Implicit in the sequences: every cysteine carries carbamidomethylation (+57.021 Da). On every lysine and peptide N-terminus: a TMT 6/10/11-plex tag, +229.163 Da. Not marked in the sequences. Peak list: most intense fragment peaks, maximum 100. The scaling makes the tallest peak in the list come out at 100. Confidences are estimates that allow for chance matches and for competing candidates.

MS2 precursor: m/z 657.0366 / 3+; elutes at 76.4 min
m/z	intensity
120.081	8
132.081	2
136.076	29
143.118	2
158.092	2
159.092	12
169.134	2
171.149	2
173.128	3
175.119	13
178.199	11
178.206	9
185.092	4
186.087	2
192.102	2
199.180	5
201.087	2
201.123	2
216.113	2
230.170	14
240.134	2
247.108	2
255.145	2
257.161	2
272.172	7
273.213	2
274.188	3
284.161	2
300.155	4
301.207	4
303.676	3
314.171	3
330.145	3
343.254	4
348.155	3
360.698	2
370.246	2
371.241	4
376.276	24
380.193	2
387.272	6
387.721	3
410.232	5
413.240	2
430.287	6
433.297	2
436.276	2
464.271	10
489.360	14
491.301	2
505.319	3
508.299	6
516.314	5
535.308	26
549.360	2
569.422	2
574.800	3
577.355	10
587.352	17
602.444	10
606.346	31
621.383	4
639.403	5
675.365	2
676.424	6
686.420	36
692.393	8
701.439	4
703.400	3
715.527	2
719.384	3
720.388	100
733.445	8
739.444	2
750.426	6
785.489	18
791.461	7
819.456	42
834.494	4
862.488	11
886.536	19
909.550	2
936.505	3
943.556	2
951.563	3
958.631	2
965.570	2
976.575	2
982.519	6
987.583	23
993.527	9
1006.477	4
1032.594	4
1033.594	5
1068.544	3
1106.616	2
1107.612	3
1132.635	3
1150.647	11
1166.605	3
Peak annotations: 175.119 = y1; 274.188 = y2; 387.272 = y3; 516.314 = y4; 587.352 = y5; 686.420 = y6; 785.489 = y7; 886.536 = y8; 987.583 = y9; 1150.647 = y10; 301.207 = b1; 464.271 = b2; 535.308 = b3; 606.346 = b4; 720.388 = b5; 819.456 = b6; 982.519 = b7; 158.092 = y1-NH3; 257.161 = y2-NH3; 370.246 = y3-NH3; 1132.635 = y10-H2O; 1166.605 = b9-H2O; 273.213 = a1; 436.276 = a2; 692.393 = a5; 791.461 = a6; 173.128 = internal TV-CO; 186.087 = internal AN; 201.087 = internal AE; 201.123 = internal TV; 300.155 = internal VAE; 314.171 = internal AEL; 413.240 = internal VAEL; 136.076 = imm Y; 230.170 = intact tag
Interpretation: AYAANVYTTVVAELVR, very high, 99%
Modifications: only the fixed ones | Formula: C87[13C]4H146N21[15N]O26 | Calculated mass: 1968.0883 Da | Error: -0.2 ppm | Bond coverage: 15 of 15 | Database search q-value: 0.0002 | Source protein: Epididymis-specific alpha-mannosidase (Man2b2, O54782) | Residues: 51-66

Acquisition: This sample is of Mus musculus origin. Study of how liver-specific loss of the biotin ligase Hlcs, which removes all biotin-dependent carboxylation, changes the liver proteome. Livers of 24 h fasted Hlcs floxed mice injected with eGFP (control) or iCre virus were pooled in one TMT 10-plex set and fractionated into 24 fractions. Digestion enzyme: trypsin. Tandem mass spectra were obtained on Orbitrap Fusion Lumos by means of HCD fragmentation.